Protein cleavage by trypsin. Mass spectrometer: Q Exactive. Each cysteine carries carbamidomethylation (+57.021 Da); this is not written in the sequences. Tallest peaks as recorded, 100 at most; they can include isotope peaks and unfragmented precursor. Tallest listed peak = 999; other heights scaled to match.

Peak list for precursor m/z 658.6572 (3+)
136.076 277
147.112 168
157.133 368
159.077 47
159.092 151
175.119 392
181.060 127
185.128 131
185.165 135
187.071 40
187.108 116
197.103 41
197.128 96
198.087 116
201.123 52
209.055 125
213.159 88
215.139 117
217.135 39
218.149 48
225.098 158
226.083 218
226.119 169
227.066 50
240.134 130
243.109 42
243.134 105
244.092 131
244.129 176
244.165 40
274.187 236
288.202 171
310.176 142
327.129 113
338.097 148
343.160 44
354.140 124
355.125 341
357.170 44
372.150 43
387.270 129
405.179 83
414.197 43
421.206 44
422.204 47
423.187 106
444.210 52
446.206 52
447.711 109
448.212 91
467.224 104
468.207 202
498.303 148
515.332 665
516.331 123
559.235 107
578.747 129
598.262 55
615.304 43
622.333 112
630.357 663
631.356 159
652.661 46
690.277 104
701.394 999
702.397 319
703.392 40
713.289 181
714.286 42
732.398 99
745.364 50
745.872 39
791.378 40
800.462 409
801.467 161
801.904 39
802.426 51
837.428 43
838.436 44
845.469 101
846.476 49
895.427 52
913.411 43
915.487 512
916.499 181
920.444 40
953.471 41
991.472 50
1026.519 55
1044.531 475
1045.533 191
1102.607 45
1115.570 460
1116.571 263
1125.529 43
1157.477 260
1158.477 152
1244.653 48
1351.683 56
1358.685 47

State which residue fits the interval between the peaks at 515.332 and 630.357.
They sit 115.025 apart, and that matches aspartate (D) (residue mass 115.027).

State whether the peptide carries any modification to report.
No, none to report.

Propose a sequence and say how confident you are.
1) QNELMDKAEDVADQVLR, near certain

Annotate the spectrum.
175.12 is y1 | 288.20 is y2 | 387.27 is y3 | 515.33 is y4 | 630.36 is y5 | 701.39 is y6 | 800.46 is y7 | 915.49 is y8 | 1044.53 is y9 | 1115.57 is y10 | 622.33 is y11++ | 1358.69 is y12 | 745.36 is y13++ | 801.90 is y14++ | 243.11 is b2 | 372.15 is b3 | 498.30 is y4-NH3 | 1026.52 is y9-H2O | 225.10 is b2-H2O | 226.08 is b2-NH3 | 354.14 is b3-H2O | 355.13 is b3-NH3 | 467.22 is b4-H2O | 468.21 is b4-NH3 | 598.26 is b5-H2O | 713.29 is b6-H2O | 913.41 is b8-NH3 | 1157.48 is b10-NH3 | 578.75 is b10-H2O++ | 652.66 is precursor-H2O+++ | 159.08 is int. AD-CO | 185.17 is int. VL-CO | 187.07 is int. AD | 213.16 is int. VL | 215.14 is int. EL-CO | 243.13 is int. EL | 244.09 is int. NE | 244.13 is int. DK | 343.16 is int. DQV | 414.20 is int. VADQ | 444.21 is int. DKAE | 446.21 is int. MDKA | 516.33 is y4 13C | 631.36 is y5 13C | 702.40 is y6 13C | 745.87 is y13++ 13C | 801.47 is y7 13C | 916.50 is y8 13C | 1045.53 is y9 13C | 1116.57 is y10 13C | 1158.48 is b10-NH3 13C

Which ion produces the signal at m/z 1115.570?
The ion at m/z 1115.570 is y10, corresponding to the last 10 residues (AEDVADQVLR), charge 1+.

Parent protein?
Surfeit locus protein 4 (DPMN_049059, A0A9D4DCS6), residues 4 to 20.

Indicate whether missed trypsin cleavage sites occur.
The enzyme failed to cut after K7, giving a count of 1.

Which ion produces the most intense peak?
You are looking at y6 at m/z 701.394, which corresponds to the last 6 residues (ADQVLR), charge 1+.